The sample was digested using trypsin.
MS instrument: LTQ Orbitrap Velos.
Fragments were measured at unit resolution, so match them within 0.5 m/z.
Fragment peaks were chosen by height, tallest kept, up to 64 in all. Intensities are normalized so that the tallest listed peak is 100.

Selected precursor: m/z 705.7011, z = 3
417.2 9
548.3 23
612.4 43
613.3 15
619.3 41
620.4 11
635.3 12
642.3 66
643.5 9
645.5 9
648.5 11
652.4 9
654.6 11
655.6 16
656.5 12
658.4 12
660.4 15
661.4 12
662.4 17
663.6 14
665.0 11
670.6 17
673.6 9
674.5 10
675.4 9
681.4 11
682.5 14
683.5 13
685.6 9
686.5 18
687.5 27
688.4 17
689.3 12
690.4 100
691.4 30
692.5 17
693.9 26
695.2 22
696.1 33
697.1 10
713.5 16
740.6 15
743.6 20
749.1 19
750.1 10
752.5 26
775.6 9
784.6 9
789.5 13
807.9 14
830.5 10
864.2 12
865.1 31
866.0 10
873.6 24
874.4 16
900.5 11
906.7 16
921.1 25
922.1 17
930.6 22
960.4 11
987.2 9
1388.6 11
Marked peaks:
417.2 → y3 +LER
548.3 → y4 +M
619.3 → y5 +A
690.4 → y6 +A
789.5 → y7 +V
960.4 → y9 +GN
752.5 → y13^2+
830.5 → y14^2+ +R
930.6 → y16^2+ +IS
987.2 → y17^2+ +L
612.4 → b6
713.5 → b13^2+
749.1 → b14^2+ +A
784.6 → b15^2+ +A
906.7 → b17^2+ +ML
865.1 → y15-H2O^2+
613.3 → b6 isotope
620.4 → y5 isotope
Putative peptide: AALISRPW[Dioxidation]DLGNVAAMLER, highly likely
Modifications: dioxidation on W8
Chemical formula: C92H151N27O28S
Precursor mass error: -6.0 ppm
Explained intensity: 37%
Cleavages seen: 11 of 18